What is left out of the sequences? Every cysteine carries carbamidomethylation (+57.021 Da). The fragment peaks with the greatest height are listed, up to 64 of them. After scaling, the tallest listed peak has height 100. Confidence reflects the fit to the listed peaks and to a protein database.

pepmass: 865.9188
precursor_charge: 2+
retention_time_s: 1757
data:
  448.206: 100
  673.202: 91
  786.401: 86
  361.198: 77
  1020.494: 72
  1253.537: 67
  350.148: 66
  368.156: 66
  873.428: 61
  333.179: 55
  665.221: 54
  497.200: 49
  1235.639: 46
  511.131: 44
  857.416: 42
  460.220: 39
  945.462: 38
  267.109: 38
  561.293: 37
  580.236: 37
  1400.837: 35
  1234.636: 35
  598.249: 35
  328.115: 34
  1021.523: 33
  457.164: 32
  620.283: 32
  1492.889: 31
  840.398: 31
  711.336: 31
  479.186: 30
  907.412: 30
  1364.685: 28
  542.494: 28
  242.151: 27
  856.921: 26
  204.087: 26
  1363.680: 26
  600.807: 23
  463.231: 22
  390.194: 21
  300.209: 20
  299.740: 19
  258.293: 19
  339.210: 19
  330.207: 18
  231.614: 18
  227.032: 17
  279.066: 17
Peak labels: 448.206 y4+; 786.401 y7+; 1020.494 y9+; 350.148 b3-H2O+; 368.156 b3+; 873.428 y8+; 333.179 y3+; 497.200 b4+; 1235.639 y11+ iso1; 857.416 p-H2O++ iso1; 460.220 internal-FSPQ; 267.109 internal-HE; 561.293 y5+; 580.236 b5-H2O+; 1234.636 y11+; 598.249 b5+; 840.398 b7-H2O+; 711.336 b6+; 479.186 b4-H2O+; 1364.685 y12+ iso1; 242.151 internal-QL; 856.921 p-H2O++; 1363.680 y12+
Candidate: ETHETLFSPQLN(deam)GEK, 0.99
Molecular formula: C75H115N19O28; Mass error: +4.1 ppm; Share of listed intensity explained: 55%; Protein's organism: Galleria mellonella; Order not fixed by the main ion series: E1-H3, P9-Q10, G13-K15

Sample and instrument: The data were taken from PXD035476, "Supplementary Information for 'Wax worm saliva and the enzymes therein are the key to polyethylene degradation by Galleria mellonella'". The sample comes from Galleria mellonella. Experimental condition: material: saliva; time: larva; medium: beeswax. Digestion was done with trypsin. Mass spectrometer: Q Exactive HF.